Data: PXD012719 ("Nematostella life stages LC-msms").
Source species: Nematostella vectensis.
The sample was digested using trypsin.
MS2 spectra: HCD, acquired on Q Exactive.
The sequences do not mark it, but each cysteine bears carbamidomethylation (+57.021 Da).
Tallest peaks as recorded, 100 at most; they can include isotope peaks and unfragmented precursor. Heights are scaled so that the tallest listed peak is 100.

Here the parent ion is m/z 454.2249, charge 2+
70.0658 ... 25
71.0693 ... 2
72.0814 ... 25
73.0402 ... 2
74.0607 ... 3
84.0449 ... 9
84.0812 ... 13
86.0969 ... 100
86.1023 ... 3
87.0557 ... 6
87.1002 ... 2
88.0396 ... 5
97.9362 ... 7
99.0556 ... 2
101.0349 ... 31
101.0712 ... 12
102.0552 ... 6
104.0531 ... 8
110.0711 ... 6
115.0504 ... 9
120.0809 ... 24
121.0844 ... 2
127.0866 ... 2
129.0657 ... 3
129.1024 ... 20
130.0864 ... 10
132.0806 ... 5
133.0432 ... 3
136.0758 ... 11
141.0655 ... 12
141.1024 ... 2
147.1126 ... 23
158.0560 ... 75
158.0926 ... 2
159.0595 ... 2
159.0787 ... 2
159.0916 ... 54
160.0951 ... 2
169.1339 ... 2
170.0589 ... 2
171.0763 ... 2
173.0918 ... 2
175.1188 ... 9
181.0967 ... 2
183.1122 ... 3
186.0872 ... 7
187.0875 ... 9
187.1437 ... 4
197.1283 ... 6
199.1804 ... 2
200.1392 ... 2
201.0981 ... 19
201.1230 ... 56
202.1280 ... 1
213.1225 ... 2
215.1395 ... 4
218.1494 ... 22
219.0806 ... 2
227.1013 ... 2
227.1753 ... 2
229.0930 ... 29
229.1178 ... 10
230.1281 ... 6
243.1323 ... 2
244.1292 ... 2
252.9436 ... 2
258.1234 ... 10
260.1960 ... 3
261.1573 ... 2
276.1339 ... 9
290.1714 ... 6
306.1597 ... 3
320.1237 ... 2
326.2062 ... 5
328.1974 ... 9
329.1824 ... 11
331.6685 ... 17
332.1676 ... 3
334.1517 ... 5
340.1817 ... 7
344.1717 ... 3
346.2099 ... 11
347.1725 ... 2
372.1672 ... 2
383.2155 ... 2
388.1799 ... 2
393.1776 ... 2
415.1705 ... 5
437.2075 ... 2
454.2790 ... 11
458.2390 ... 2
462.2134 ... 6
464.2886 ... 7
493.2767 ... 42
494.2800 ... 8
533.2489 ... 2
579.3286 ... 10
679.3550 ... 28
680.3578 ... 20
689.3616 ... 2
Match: [Carbamyl]-GGAWFQAK
Estimated confidence: 0.90
PTMs: carbamylation on the N-terminus | Calculated monoisotopic mass: 906.4348 Da | Matched intensity: 61% | Bond coverage: 7 of 7 | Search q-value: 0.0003
What each peak is: 73.0402 -> a1; 84.0449 -> imm Q-NH3; 84.0812 -> imm K-NH3; 101.0349 -> b1; 101.0712 -> imm Q; 120.0809 -> imm F; 121.0844 -> imm F isotope; 129.0657 -> internal GA; 129.1024 -> y1-H2O; 130.0864 -> y1-NH3; 147.1126 -> y1; 158.0560 -> b2; 159.0595 -> b2 isotope; 159.0916 -> imm W; 160.0951 -> imm W isotope; 200.1392 -> y2-H2O; 201.0981 -> a3; 201.1230 -> y2-NH3; 202.1280 -> y2-NH3 isotope; 218.1494 -> y2; 229.0930 -> b3; 230.1281 -> internal AW-CO; 258.1234 -> internal AW; 276.1339 -> internal FQ; 328.1974 -> y3-H2O; 329.1824 -> y3-NH3; 331.6685 -> y5-NH3²⁺; 332.1676 -> y5-NH3²⁺ isotope; 340.1817 -> y5²⁺; 346.2099 -> y3; 347.1725 -> internal FQA; 415.1705 -> b4; 462.2134 -> internal WFQ; 493.2767 -> y4; 494.2800 -> y4 isotope; 533.2489 -> internal AWFQ; 679.3550 -> y5; 680.3578 -> y5 isotope